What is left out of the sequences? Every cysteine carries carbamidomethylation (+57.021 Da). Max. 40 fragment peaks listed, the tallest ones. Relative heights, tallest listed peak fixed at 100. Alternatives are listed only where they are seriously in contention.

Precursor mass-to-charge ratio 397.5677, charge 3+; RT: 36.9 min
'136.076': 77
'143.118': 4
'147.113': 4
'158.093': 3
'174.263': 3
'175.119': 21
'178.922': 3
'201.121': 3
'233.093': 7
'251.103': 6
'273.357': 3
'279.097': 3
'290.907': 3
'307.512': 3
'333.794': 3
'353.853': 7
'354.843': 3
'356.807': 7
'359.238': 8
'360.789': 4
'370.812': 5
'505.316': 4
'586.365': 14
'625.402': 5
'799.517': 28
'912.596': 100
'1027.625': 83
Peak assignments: 175.119: y1 +R, 586.365: y6, 799.517: y8 +GK(me2), 912.596: y9 +L, 1027.625: y10 +D, 279.097: b2 +YD, 158.093: y1-NH3, 505.316: y10-H2O^2+, 251.103: a2, 136.076: immonium Y
Interpretation: YDLGK(me2)GAAVIR
How sure: 85%
Elemental formula: C54H91N15O15; Matched intensity: 82%; Backbone bonds with an ion: 5 of 10; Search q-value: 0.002; Source protein: Agrin (AGRN, O00468); Observed mass: 1189.681 Da

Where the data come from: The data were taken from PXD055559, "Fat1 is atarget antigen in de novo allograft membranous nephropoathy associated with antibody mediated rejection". The sample was obtained from Homo sapiens. Sample conditions: material: kidney allograft glomeruli (laser-microdissected, FFPE). Peptides were produced with trypsin as the protease. Data were collected on Q Exactive.